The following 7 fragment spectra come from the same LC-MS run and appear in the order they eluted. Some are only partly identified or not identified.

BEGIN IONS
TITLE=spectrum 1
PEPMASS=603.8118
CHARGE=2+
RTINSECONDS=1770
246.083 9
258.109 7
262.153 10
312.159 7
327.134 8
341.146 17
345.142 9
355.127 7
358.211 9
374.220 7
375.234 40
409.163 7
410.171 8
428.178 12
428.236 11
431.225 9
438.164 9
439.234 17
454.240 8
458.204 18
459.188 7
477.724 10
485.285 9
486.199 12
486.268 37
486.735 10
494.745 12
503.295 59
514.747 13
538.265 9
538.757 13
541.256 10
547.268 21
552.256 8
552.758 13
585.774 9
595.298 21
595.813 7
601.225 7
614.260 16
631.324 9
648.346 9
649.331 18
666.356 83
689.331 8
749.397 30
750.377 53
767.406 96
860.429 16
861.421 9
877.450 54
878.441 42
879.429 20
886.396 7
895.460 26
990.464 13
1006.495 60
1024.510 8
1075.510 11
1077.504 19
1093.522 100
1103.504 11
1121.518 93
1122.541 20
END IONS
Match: IS[Dehydrated]EQTYQLSR 40% / ISE[Dehydrated]QTYQLSR 35% / ISEQT[Dehydrated]YQLSR 10%
These differ only in where the modification sits.
Fragment matches, taking the likeliest candidate: 258.109 -> int. EQ | 262.153 -> y2 | 312.159 -> b3 | 358.211 -> y3-NH3 | 375.234 -> y3 | 428.178 -> int. S[Dehydrated]EQT | 439.234 -> y7-H2O++ | 485.285 -> y4-H2O | 486.268 -> y4-NH3 | 503.295 -> y4 | 538.265 -> y9-H2O++ | 538.757 -> y9-NH3++ | 541.256 -> b5 | 547.268 -> y9++ | 595.298 -> p-NH3++ | 648.346 -> y5-H2O | 649.331 -> y5-NH3 | 666.356 -> y5 | 749.397 -> y6-H2O | 750.377 -> y6-NH3 | 767.406 -> y6 | 877.450 -> y7-H2O | 878.441 -> y7-NH3 | 895.460 -> y7 | 1006.495 -> y8-H2O | 1024.510 -> y8 | 1075.510 -> y9-H2O | 1093.522 -> y9

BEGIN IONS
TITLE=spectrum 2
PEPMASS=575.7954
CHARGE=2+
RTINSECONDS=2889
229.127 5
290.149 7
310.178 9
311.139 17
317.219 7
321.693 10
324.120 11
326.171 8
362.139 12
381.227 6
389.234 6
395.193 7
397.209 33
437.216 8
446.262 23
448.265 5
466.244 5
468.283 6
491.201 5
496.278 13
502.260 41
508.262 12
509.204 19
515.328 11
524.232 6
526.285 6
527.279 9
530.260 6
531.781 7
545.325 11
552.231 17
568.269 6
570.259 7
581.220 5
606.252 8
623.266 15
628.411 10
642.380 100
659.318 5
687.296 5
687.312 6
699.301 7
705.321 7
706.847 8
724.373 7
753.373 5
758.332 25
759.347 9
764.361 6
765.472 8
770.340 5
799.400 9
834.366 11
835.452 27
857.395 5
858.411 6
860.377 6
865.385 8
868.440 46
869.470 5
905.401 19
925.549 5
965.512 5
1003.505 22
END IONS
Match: FYT[Dehydrated]DPVEAVK 55% / FYTD[Dehydrated]PVEAVK 35%
These differ only in where the modification sits.
Fragment matches, taking the likeliest candidate: 311.139 -> b2 | 317.219 -> y3 | 321.693 -> y6++ | 326.171 -> int. PVE | 395.193 -> int. T[Dehydrated]DPV | 397.209 -> int. PVEA | 446.262 -> y4 | 491.201 -> b4-H2O | 496.278 -> int. PVEAV | 502.260 -> y9++ | 509.204 -> b4 | 545.325 -> y5 | 606.252 -> b5 | 642.380 -> y6 | 687.312 -> b6-H2O | 705.321 -> b6 | 834.366 -> b7 | 905.401 -> b8 | 1003.505 -> y9

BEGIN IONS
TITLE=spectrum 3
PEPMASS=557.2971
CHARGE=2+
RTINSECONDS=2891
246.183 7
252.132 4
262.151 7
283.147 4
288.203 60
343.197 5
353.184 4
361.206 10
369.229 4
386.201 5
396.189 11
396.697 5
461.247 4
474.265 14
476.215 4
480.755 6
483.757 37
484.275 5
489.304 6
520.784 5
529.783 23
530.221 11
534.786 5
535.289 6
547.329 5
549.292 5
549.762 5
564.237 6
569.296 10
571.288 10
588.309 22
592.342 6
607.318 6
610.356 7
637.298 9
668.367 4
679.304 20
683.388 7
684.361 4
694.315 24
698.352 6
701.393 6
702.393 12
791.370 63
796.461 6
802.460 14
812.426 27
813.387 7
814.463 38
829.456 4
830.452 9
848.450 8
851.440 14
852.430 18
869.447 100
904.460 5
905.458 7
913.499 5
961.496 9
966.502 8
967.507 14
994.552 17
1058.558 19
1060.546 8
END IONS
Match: FPGQ[Ammonia-loss]LNADLR 35%
Fragment matches: 288.203 -> y2 | 386.201 -> y3-NH3 | 396.189 -> int. GQ[Ammonia-loss]LN | 474.265 -> y4 | 483.757 -> y9++ | 571.288 -> y5-NH3 | 588.309 -> y5 | 683.388 -> y6-H2O | 684.361 -> y6-NH3 | 694.315 -> b7-NH3 | 701.393 -> y6 | 812.426 -> y7 | 851.440 -> y8-H2O | 869.447 -> y8 | 966.502 -> y9

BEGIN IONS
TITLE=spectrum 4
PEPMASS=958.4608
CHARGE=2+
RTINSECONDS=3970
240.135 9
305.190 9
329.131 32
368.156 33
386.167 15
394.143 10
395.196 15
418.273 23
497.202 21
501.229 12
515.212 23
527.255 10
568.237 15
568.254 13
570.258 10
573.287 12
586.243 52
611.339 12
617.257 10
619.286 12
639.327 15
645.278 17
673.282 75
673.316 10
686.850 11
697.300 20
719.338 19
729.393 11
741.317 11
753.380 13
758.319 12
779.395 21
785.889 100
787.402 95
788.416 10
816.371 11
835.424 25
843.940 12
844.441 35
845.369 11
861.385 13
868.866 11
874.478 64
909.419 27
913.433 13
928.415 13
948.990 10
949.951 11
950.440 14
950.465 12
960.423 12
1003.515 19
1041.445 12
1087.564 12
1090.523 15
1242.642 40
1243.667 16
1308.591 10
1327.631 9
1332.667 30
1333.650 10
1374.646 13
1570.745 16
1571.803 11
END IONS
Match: AC[Propionamide]VPGC[Propionamide]PAAEPSPASFLR as its M+1 isotope 60%
Fragment matches: 240.135 -> int. PAA | 568.254 -> int. PGC[Propionamide]PAA | 673.282 -> b6 | 785.889 -> y15++ | 835.424 -> y16++ | 874.478 -> y8 | 913.433 -> y17-H2O++ | 1003.515 -> y9 | 1041.445 -> b10 | 1242.642 -> y12 | 1570.745 -> y15

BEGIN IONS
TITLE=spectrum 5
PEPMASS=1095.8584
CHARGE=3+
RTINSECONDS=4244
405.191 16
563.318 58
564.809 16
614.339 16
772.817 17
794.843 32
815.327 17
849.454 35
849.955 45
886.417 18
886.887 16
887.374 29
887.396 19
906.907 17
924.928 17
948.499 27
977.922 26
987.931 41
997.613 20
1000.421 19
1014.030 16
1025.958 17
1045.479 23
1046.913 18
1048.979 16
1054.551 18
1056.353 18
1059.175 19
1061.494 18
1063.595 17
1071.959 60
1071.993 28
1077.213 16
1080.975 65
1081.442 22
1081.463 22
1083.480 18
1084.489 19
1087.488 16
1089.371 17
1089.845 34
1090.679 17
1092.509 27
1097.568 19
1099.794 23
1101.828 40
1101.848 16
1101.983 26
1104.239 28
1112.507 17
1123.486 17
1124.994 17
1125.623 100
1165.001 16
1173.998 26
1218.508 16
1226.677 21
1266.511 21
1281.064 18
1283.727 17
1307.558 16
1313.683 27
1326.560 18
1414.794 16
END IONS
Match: RDPSSNDIN[Deamidated]GGM[Oxidation]EPTPSTVSTPSPSADLLGLR 45% / RDPSSN[Deamidated]DINGGM[Oxidation]EPTPSTVSTPSPSADLLGLR 5%
These differ only in where the modification sits.
Fragment matches, taking the likeliest candidate: 563.318 -> y11++ | 794.843 -> b15++ | 849.454 -> y17++ | 849.955 -> y17++ M+1 | 886.887 -> b17++ | 887.396 -> b17++ M+1 | 948.499 -> y19++ | 977.922 -> b19-H2O++ | 1000.421 -> b9 | 1071.959 -> b21-H2O++ | 1080.975 -> b21++ | 1089.845 -> p-H2O+++ | 1125.623 -> y11 | 1226.677 -> y12 | 1313.683 -> y13 | 1326.560 -> b13-CH4SO

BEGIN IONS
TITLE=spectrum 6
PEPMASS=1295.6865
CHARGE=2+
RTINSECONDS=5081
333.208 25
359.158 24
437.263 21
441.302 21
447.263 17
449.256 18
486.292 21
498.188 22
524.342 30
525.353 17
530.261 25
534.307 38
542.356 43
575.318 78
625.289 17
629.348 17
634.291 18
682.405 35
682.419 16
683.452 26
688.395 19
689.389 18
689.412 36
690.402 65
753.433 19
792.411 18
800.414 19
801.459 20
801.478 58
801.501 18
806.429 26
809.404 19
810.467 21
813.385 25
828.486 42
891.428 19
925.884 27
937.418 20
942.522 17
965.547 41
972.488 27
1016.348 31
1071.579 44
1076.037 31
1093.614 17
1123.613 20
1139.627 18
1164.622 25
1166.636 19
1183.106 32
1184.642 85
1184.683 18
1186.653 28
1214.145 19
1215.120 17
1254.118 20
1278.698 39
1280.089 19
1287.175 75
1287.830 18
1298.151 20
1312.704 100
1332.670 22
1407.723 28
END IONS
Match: IITITGTQDQIQNAQ[Deamidated]YLLQNSVK 85% / IITITGTQDQIQN[Deamidated]AQYLLQNSVK 5%
These differ only in where the modification sits.
Monoisotopic mass: 2589.3650 Da
Fragment matches, taking the likeliest candidate: 333.208 -> y3 | 441.302 -> b4 | 447.263 -> y4 | 524.342 -> b5-H2O | 542.356 -> b5 | 575.318 -> y5 | 682.419 -> b7-H2O | 688.395 -> y6 | 801.478 -> y7 | 810.467 -> b8-H2O | 828.486 -> b8 | 1071.579 -> b10 | 1164.622 -> y10 | 1166.636 -> b11-H2O | 1184.642 -> b11 | 1287.175 -> p-NH3++ | 1312.704 -> b12

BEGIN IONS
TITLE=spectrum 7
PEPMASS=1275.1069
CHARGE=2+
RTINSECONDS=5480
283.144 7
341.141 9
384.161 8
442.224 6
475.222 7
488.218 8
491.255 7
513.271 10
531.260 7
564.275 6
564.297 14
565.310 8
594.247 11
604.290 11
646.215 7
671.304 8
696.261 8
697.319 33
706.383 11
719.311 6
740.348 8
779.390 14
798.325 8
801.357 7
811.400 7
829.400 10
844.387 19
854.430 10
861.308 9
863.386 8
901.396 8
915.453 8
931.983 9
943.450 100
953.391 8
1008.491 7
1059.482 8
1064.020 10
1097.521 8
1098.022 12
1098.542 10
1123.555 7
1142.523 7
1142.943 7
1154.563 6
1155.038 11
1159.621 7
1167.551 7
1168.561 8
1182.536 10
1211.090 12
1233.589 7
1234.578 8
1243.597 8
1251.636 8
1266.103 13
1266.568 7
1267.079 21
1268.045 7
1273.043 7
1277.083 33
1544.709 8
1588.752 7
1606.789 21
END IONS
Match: IENPN[Deamidated]QFVPLYTDPQEVLEM[Oxidation]R 15% / IEN[Deamidated]PNQFVPLYTDPQEVLEM[Oxidation]R 15% / IENPNQ[Deamidated]FVPLYTDPQEVLEM[Oxidation]R 5%
These differ only in where the modification sits.
Fragment matches, taking the likeliest candidate: 488.218 -> int. PN[Deamidated]QF | 564.275 -> y4 | 697.319 -> b6 | 844.387 -> b7 | 943.450 -> b8 | 1233.589 -> y10 | 1266.103 -> p-H2O++ | 1588.752 -> y13-H2O | 1606.789 -> y13

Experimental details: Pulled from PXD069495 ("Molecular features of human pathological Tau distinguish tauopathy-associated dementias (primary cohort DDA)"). Derived from Homo sapiens. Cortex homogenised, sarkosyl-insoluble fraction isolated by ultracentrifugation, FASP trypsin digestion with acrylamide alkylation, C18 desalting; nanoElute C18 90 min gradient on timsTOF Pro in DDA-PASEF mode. Recorded for this sample: material: cerebral cortex; clinical group: chronic traumatic encephalopathy; extract: sarkosyl-insoluble fraction. enzyme=trypsin. Acquisition instrument: timsTOF Pro.